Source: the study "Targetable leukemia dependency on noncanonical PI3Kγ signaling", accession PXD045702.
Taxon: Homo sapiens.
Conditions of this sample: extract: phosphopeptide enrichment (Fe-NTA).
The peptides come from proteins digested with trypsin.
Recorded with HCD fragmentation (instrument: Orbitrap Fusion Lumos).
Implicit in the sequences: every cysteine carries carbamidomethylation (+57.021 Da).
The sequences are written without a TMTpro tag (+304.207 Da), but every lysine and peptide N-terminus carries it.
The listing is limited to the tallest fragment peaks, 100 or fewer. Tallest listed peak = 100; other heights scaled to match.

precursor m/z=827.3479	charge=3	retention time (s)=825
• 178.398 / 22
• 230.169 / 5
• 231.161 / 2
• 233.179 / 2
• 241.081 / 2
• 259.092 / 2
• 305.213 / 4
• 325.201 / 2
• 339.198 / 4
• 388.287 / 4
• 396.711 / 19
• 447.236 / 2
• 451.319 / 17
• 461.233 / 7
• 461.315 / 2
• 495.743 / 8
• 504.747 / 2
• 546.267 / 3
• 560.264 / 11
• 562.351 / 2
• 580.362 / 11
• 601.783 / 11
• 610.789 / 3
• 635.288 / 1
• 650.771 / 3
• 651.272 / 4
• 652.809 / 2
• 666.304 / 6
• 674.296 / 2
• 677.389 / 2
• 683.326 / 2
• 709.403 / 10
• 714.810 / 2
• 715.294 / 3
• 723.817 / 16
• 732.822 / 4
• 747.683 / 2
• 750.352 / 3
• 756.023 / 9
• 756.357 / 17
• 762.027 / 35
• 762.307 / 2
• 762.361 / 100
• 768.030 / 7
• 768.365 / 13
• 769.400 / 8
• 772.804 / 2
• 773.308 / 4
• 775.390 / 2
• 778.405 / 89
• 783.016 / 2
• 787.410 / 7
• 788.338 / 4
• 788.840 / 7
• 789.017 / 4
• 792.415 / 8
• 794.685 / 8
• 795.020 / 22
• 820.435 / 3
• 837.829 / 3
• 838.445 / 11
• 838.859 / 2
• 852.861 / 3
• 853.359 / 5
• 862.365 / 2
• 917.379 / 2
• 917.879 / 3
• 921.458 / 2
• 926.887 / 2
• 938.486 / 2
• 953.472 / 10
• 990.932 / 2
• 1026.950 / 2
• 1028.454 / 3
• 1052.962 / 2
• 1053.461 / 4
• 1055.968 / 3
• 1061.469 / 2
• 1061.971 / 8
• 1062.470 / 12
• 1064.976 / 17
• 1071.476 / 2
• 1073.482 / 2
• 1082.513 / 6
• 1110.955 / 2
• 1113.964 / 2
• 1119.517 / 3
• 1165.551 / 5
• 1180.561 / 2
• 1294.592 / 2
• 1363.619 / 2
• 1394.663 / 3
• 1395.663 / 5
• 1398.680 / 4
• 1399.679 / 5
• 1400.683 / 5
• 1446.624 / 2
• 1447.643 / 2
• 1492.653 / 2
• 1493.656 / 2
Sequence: RSEDES[+79.9663]ET[+79.9663]EDEEEK, 0.99
Modifications: phosphorylation on S6 and phosphorylation on T8
Elemental formula: C81[13C]14H154N20[15N]4O48P2
Explained intensity: 27%
Bonds covered: 10 of 13
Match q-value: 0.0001
Protein: DNA replication licensing factor MCM3 (MCM3, P25205)
Position in protein: 667-680
Stretches of unproven order: S2-E3, S6-T8
Labelled peaks:
795.020: prec-98^3 M+1
396.711: b4^2
451.319: y1
560.264: b7-98^2
580.362: y2
838.445: y4
709.403: y3
953.472: y5
794.685: prec-98^3
495.743: b6-98^2
792.415: b4
461.233: b5^2
1082.513: y6
1165.551: y7-98
305.213: whole tag
651.272: b8-98^2 M+1
339.198: b3^2
820.435: y4-18
715.294: b9-98^2
650.771: b8-98^2
1119.517: b7-98
775.390: b4-17
772.804: b10-98^2
921.458: b5
562.351: y2-18
231.161: b1^2
461.315: b1
677.389: b3
1294.592: y8-98